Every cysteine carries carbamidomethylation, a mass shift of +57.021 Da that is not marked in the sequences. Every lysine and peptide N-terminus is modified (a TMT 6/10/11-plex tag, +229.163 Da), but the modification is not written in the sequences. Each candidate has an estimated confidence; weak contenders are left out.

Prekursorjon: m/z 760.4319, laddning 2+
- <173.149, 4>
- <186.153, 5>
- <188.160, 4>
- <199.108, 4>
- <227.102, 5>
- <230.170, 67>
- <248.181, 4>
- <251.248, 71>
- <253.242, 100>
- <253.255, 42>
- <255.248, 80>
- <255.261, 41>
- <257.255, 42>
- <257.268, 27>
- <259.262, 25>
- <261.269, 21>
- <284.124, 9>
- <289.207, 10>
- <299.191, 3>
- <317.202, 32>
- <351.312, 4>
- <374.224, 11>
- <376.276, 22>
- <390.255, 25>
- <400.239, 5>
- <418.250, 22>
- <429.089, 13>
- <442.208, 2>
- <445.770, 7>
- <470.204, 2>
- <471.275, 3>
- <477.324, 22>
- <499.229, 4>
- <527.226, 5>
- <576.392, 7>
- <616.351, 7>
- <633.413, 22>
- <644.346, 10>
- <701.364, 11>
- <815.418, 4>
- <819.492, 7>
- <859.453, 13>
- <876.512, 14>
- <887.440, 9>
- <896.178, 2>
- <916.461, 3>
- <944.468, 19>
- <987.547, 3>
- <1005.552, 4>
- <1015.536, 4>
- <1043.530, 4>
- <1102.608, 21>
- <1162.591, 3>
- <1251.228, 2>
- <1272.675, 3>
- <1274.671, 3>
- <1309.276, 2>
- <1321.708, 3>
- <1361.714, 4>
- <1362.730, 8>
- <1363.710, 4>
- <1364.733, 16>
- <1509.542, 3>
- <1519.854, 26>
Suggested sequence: STPEGWGVTK (high)
Modifications: only the fixed ones
Elemental formula: C63[13C]8H112N14[15N]2O20
Monoisotopic mass: 1518.8448 Da
Bond coverage: 9 of 9
Precursor neutral mass: 1518.849 Da
Specificity: one end was not made by the enzyme
Fragment annotation:
- 230.170: whole tag
- 284.124: int PEG
- 289.207: a1
- 317.202: b1
- 376.276: y1
- 390.255: a2
- 400.239: b2-H2O
- 418.250: b2
- 470.204: int PEGW
- 477.324: y2
- 527.226: int PEGWG
- 576.392: y3
- 616.351: a4
- 633.413: y4
- 644.346: b4
- 701.364: b5
- 819.492: y5
- 859.453: a6
- 876.512: y6
- 887.440: b6
- 944.468: b7
- 987.547: y7-H2O
- 1005.552: y7
- 1015.536: a8
- 1043.530: b8
- 1102.608: y8
- 1519.854: precursor

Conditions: The sample was sourced from Cyprinodon variegatus. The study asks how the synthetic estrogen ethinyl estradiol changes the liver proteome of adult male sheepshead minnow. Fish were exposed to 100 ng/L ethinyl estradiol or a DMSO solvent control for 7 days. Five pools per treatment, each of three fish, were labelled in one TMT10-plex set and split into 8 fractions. Sample conditions: run type: fraction series; material: liver; sex: male; TMT mix: 5 ethinyl estradiol 100 ng/L pools and 5 solvent control (DMSO) pools; time: 7 days exposure. Digestion was done with trypsin. What were the spectra measured on? LTQ Orbitrap Elite.